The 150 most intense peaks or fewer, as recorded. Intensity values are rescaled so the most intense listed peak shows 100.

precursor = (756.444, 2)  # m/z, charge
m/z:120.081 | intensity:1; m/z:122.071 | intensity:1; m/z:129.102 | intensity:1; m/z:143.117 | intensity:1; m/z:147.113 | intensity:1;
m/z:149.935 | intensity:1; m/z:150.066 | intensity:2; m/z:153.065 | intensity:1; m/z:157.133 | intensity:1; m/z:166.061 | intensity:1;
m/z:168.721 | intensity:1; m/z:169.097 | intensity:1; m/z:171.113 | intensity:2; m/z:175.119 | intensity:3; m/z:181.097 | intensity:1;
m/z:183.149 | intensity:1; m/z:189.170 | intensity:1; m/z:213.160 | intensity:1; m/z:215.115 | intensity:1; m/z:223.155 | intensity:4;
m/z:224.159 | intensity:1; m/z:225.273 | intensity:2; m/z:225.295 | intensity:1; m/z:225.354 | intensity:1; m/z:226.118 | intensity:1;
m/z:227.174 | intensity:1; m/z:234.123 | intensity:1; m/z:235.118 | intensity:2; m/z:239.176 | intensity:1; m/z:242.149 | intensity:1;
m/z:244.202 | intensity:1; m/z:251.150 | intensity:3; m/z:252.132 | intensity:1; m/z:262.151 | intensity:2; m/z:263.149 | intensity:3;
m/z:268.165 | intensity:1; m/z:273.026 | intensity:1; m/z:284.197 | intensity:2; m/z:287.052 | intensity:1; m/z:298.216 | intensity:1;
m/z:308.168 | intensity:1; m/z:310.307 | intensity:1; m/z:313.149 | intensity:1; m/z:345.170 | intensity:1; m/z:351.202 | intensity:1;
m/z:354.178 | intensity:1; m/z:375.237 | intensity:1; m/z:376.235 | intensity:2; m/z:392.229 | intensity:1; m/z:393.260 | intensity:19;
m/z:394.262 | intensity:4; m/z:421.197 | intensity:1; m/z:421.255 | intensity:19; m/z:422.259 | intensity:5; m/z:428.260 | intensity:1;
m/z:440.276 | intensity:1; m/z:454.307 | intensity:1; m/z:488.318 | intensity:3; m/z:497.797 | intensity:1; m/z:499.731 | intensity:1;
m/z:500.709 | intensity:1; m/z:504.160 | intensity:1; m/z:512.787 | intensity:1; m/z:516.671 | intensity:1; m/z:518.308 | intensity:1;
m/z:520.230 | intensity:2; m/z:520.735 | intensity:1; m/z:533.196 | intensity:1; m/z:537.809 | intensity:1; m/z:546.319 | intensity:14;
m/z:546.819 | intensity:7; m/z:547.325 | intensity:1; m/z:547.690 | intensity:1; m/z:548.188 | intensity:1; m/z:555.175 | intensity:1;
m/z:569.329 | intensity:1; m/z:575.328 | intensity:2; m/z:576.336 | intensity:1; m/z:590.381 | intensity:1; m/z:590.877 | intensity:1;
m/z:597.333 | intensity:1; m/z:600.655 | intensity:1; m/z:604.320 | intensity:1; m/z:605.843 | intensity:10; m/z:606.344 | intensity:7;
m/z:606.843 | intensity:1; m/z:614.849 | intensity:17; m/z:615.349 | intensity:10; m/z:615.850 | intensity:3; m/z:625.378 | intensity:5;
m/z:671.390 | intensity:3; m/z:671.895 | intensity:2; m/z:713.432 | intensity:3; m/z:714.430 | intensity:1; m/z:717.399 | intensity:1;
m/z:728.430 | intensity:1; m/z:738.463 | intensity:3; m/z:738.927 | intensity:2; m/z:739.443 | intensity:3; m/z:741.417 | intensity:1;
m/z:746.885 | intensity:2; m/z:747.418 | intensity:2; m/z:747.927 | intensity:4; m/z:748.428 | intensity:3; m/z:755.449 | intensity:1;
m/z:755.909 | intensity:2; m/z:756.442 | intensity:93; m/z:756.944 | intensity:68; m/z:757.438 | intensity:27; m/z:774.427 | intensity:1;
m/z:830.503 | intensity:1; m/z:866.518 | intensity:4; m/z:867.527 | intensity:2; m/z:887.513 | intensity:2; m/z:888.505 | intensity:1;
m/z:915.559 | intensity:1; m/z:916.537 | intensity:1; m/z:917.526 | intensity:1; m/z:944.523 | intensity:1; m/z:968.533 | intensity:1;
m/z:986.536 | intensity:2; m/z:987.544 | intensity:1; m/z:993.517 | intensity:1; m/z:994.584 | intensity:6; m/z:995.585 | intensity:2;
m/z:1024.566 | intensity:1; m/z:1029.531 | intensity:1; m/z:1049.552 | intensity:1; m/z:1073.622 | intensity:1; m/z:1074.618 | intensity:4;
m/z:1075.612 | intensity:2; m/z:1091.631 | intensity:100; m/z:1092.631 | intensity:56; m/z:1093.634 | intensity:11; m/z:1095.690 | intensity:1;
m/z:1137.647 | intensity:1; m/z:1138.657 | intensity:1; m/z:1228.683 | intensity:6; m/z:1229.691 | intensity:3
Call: GLLHPQQLHLLSR (very strong)
PTMs: none | Calculated mass: 1510.8732 Da | Share of listed intensity explained: 84% | Backbone bonds with an ion: 11 of 12 | Species: Homo sapiens | Order taken from the database: G1-L2
What each peak is:
m/z 143.117: a2
m/z 171.113: b2
m/z 175.119: y1
m/z 223.155: internal-LH-CO
m/z 224.159: internal-LH-CO 13C
m/z 226.118: internal-PQ
m/z 227.174: internal-LL
m/z 235.118: internal-HP
m/z 242.149: internal-QL
m/z 251.150: internal-LH
m/z 262.151: y2
m/z 284.197: b3
m/z 354.178: internal-PQQ
m/z 375.237: y3
m/z 393.260: a4
m/z 394.262: a4 13C
m/z 421.255: b4
m/z 422.259: b4 13C
m/z 488.318: y4
m/z 497.797: y8²⁺
m/z 512.787: b9²⁺
m/z 518.308: b5
m/z 537.809: y9-NH3²⁺
m/z 546.319: y9²⁺
m/z 546.819: y9²⁺ 13C
m/z 547.325: y9²⁺ 13C2
m/z 569.329: b10²⁺
m/z 604.320: internal-PQQLH
m/z 605.843: y10-H2O²⁺
m/z 606.344: y10-H2O²⁺ 13C
m/z 606.843: y10-H2O²⁺ 13C2
m/z 614.849: y10²⁺
m/z 615.349: y10²⁺ 13C
m/z 615.850: y10²⁺ 13C2
m/z 625.378: y5
m/z 671.390: y11²⁺
m/z 671.895: y11²⁺ 13C
m/z 717.399: internal-PQQLHL
m/z 738.463: y6
m/z 747.927: p-NH3²⁺
m/z 748.428: p-NH3²⁺ 13C
m/z 756.442: p²⁺
m/z 756.944: p²⁺ 13C
m/z 774.427: b7
m/z 866.518: y7
m/z 867.527: y7 13C
m/z 887.513: b8
m/z 994.584: y8
m/z 995.585: y8 13C
m/z 1024.566: b9
m/z 1073.622: y9-H2O
m/z 1091.631: y9
m/z 1092.631: y9 13C
m/z 1093.634: y9 13C2
m/z 1137.647: b10
m/z 1138.657: b10 13C
m/z 1228.683: y10
m/z 1229.691: y10 13C

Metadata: The material is from Homo sapiens. The protease here was trypsin. Fragmentation: HCD.